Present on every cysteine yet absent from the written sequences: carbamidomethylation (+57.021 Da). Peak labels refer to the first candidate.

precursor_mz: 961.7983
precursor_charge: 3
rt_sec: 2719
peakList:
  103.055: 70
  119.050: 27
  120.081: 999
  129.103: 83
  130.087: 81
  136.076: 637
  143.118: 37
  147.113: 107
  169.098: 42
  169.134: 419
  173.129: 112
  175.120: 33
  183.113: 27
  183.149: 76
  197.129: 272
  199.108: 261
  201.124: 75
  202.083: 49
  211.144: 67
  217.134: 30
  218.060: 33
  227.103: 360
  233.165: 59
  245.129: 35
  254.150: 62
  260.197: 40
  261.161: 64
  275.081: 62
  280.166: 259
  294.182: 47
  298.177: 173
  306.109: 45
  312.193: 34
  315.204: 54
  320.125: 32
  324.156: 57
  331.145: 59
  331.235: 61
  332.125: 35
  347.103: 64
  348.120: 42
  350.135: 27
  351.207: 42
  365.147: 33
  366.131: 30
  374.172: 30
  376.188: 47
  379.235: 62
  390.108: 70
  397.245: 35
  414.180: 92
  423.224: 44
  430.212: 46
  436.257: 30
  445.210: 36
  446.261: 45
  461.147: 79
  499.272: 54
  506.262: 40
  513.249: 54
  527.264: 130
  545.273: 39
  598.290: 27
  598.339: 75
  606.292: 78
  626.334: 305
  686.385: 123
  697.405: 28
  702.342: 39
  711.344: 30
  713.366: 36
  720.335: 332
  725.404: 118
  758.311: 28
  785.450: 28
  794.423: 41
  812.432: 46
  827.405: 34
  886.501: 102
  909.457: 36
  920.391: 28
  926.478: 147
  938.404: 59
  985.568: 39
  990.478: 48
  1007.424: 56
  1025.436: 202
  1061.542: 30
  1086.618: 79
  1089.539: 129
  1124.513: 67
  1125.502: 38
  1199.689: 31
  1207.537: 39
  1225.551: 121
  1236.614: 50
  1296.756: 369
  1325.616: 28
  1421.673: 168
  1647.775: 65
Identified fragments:
- y1+, 147.113
- y2+, 260.197
- y3+, 331.235
- y4+, 446.261
- y5+, 606.292
- y6+, 720.335
- y7+, 938.404
- y8+, 1025.436
- y9+, 1124.513
- y10+, 1225.551
- y12+, 1421.673
- y12++, 711.344
- y14+, 1647.775
- b2+, 197.129
- b5+, 513.249
- b6+, 626.334
- b7+, 725.404
- b8+, 812.432
- b9+, 926.478
- b10+, 1089.539
- b11+, 1236.614
- y1-H2O+, 129.103
- y1-NH3+, 130.087
- y7-H2O+, 920.391
- y8-H2O+, 1007.424
- y10-H2O+, 1207.537
- y12-H2O++, 702.342
- b8-H2O+, 794.423
- b9-NH3+, 909.457
- a2+, 169.134
- a6+, 598.339
- a7+, 697.405
- a10+, 1061.542
- int(VT-CO), 173.129
- int(VT-H2O), 183.113
- int(PE-CO), 199.108
- int(VT), 201.124
- int(SN), 202.083
- int(FP-CO), 217.134
- int(GC), 218.060
- int(PE), 227.103
- int(FP), 245.129
- int(PVG), 254.150
- int(NC), 275.081
- int(PVT-H2O), 280.166
- int(PVT), 298.177
- int(SW[Dioxidation]), 306.109
- int(PEP), 324.156
- int(GCL), 331.145
- int(CDA), 347.103
- int(SNY), 365.147
- int(FPE), 374.172
- int(NCD), 390.108
- int(PVTV), 397.245
- int(PVGC), 414.180
- int(PEPV), 423.224
- int(VGCL), 430.212
- int(NCDA), 461.147
- int(PVGCL), 527.264
- immonium F, 120.081
- immonium Y, 136.076
Best candidate: VPVGCLVSNYFPEPVTVSW[Dioxidation]NCDALK (0.90)
Calculated monoisotopic mass: 2882.3619 Da
Mass error: +3.9 ppm
Matched intensity: 78%
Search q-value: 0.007
From protein: Immunoglobulin heavy constant mu (IGHM, H9GZQ9)
Stretches of unproven order: V1-P2, V3-C5, P12-E13, P14-V15

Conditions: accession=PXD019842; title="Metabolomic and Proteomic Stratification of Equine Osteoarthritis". Source species: Equus caballus. Peptides were generated by digestion with trypsin. These spectra were measured on Q Exactive.